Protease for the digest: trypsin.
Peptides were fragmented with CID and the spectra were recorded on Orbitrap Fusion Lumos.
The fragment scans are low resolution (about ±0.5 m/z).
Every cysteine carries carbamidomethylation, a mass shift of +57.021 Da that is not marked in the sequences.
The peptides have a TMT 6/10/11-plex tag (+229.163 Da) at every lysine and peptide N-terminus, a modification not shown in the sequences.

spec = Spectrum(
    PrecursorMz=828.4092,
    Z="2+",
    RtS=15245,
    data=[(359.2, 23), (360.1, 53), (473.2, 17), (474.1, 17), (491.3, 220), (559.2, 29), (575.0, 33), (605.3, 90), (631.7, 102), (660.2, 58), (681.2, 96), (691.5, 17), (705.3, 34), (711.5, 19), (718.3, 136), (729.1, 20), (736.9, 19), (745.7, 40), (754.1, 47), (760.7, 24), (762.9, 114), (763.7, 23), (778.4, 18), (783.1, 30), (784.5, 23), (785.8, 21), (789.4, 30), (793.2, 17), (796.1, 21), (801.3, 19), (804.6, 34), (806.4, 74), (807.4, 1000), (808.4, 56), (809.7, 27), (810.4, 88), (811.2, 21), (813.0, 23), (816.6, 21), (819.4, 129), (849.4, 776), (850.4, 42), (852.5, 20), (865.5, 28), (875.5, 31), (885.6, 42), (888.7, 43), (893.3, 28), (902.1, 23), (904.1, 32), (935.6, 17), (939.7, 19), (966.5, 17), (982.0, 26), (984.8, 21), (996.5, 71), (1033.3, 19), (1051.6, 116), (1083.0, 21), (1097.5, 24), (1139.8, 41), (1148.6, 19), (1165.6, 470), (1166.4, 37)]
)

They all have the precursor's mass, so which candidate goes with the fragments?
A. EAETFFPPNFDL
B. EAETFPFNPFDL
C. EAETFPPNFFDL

Option B, EAETFPFNPFDL. A count of matched b and y ions gives 10 for A, 12 for B and 8 for C.

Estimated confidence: very strong
Peak labels: 807.4 = b5 | 849.4 = y7 | 1165.6 = b8 | 491.3 = y4 | 819.4 = parent-H2O 2+ | 1051.6 = b7 | 605.3 = y5 | 996.5 = y8 | 660.2 = b4 | 808.4 = b5 M+1 | 850.4 = y7 M+1 | 1166.4 = b8 M+1 | 789.4 = b5-H2O | 559.2 = b3 | 1097.5 = y9 | 359.2 = b1